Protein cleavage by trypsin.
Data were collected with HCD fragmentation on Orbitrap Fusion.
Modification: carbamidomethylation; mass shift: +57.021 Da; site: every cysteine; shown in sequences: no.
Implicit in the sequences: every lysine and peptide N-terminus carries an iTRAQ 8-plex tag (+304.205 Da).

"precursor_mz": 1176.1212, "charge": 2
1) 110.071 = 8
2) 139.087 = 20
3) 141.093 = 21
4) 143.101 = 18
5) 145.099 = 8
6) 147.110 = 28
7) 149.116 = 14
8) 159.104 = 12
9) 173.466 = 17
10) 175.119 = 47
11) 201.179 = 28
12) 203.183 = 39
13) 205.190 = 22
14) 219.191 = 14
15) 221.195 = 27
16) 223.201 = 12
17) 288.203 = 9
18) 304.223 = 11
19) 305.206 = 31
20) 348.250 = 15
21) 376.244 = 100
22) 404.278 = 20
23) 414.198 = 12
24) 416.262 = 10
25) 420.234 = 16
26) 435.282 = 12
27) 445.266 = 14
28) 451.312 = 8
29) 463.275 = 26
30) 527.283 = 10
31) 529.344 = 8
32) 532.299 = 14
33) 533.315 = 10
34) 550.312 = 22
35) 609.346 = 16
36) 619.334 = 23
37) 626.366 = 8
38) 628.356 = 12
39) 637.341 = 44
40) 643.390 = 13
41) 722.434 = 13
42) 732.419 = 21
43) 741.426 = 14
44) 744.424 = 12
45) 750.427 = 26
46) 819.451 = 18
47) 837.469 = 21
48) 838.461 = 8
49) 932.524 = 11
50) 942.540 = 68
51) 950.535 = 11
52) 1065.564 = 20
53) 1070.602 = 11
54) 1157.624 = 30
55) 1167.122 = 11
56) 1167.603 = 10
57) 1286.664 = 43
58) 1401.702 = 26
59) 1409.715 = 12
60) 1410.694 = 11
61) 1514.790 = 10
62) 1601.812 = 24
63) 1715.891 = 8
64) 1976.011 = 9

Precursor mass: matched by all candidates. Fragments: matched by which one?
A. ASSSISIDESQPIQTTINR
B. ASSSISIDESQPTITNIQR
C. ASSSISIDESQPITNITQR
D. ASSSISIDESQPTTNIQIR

ASSSISIDESQPTTNIQIR, option D.

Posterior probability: 99%
Assignments: 175.119 -> y1, 288.203 -> y2, 416.262 -> y3, 529.344 -> y4, 643.390 -> y5, 744.424 -> y6, 942.540 -> y8, 1070.602 -> y9, 1157.624 -> y10, 1286.664 -> y11, 1401.702 -> y12, 1514.790 -> y13, 1601.812 -> y14, 1976.011 -> y18, 376.244 -> b1, 463.275 -> b2, 550.312 -> b3, 637.341 -> b4, 750.427 -> b5, 837.469 -> b6, 950.535 -> b7, 1065.564 -> b8, 1409.715 -> b11, 626.366 -> y5-NH3, 527.283 -> y9-NH3++, 445.266 -> b2-H2O, 532.299 -> b3-H2O, 619.334 -> b4-H2O, 732.419 -> b5-H2O, 819.451 -> b6-H2O, 932.524 -> b7-H2O, 348.250 -> a1, 435.282 -> a2, 609.346 -> a4, 722.434 -> a5, 1167.122 -> p-H2O++, 1167.603 -> p-NH3++, 414.198 -> internal-SQPT